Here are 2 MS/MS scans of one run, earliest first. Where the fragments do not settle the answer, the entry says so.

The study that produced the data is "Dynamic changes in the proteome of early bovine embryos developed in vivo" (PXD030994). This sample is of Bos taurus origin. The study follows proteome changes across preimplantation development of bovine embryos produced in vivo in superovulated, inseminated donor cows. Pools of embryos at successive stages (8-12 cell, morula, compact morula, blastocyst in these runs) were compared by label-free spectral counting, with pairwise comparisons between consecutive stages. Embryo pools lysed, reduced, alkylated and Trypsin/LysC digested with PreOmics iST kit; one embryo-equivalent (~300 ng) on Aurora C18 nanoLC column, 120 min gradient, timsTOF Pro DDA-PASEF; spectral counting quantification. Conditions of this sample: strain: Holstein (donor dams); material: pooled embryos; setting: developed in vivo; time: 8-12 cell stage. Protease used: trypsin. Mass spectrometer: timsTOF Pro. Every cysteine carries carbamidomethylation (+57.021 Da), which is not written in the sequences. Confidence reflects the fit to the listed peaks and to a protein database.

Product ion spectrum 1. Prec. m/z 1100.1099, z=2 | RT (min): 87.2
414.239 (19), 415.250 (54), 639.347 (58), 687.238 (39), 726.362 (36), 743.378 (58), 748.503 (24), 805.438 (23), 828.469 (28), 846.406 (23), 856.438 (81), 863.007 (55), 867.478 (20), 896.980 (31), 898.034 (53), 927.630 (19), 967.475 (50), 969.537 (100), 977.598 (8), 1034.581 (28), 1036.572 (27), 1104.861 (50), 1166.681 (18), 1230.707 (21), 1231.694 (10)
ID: EFQAGPLLLPVPAQVPQPAAR [0.90]
PTMs: none
Organism: Bos taurus
Matched peaks: 414.239 = y4 | 639.347 = y6 | 1034.581 = y10 | 1230.707 = y12 | 898.034 = y18++ | 743.378 = b7 | 969.537 = b9

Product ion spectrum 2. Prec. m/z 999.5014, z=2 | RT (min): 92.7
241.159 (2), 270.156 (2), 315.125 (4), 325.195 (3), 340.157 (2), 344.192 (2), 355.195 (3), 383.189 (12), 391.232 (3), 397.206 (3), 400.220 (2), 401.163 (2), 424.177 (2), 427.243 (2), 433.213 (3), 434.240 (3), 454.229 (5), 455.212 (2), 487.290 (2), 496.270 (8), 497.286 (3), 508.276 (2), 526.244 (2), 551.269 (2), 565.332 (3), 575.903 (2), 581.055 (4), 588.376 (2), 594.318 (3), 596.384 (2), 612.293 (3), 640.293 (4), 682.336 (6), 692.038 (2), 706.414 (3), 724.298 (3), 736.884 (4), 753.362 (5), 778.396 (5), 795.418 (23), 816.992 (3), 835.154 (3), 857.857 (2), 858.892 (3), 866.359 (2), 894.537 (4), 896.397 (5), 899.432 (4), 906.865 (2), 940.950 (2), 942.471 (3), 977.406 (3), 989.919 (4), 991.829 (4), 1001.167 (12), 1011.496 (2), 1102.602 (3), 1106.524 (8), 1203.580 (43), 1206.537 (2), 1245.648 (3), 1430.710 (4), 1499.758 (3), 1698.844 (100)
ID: VDVAVPDVDVHGPDWHLK [0.60] or none of these [0.40]
Matched peaks: 795.418 = b8 | 1203.580 = b12 | 778.396 = y6-NH3 | 940.950 = y17-H2O++